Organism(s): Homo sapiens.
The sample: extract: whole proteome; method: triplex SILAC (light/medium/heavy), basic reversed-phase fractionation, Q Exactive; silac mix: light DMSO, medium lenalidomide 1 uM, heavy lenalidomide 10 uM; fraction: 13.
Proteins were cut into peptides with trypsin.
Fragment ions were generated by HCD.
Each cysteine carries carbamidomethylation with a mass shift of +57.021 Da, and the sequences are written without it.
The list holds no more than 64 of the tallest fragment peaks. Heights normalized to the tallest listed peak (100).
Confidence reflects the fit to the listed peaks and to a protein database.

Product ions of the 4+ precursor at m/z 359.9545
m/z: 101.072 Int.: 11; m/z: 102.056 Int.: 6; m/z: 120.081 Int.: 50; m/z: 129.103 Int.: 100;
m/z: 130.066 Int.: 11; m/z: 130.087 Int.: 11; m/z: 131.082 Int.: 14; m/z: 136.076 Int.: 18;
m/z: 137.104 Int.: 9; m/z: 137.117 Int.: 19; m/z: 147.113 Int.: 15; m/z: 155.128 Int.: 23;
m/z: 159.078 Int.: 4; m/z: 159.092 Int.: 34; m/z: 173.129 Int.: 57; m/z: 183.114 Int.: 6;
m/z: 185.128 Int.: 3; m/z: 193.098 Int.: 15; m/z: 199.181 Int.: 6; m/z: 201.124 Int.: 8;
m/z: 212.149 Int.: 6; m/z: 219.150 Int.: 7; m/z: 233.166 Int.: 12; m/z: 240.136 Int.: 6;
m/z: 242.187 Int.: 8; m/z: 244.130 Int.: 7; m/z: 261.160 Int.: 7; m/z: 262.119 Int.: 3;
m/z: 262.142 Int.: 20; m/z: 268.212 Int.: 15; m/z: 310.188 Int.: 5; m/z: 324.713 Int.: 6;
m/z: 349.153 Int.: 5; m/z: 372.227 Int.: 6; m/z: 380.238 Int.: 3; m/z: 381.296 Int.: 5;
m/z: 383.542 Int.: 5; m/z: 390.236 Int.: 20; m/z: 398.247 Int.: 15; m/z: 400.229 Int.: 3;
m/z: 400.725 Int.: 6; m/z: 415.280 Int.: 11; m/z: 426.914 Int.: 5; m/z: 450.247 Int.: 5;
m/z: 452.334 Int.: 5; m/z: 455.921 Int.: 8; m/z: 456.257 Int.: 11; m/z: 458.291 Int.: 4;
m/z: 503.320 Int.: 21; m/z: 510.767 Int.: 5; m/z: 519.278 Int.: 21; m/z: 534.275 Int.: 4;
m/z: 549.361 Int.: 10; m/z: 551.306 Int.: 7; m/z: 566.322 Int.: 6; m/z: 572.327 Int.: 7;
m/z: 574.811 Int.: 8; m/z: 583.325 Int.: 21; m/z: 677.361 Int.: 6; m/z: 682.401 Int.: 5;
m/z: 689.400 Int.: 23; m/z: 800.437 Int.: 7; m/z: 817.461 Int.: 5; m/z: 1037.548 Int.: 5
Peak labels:
147.11 → y_1 +K
262.14 → y_2 +D
390.24 → y_3 +K
503.32 → y_4 +L
689.40 → y_5 +W
817.46 → y_6 +Q
1037.55 → y_8 +GY
519.28 → y_8 2+
583.33 → y_9 2+ +K
426.91 → y_10 3+ +L
455.92 → y_11 3+ +S
159.08 → b_2 +AS
129.10 → y_1-H2O
130.09 → y_1-NH3
244.13 → y_2-H2O
372.23 → y_3-H2O
800.44 → y_6-NH3
400.23 → y_6-H2O 2+
400.73 → y_6-NH3 2+
510.77 → y_8-NH3 2+
574.81 → y_9-NH3 2+
131.08 → a_2
349.15 → internal GYQ
101.07 → imm Q
136.08 → imm Y
159.09 → imm W
456.26 → y_11 3+ isotope
Hits:
1) ASLKGYQWLKDK, 0.80
2) ASIKGYQWLKDK, 0.20
Mass alone cannot separate the I and L versions.
Precursor neutral mass: 1435.789 Da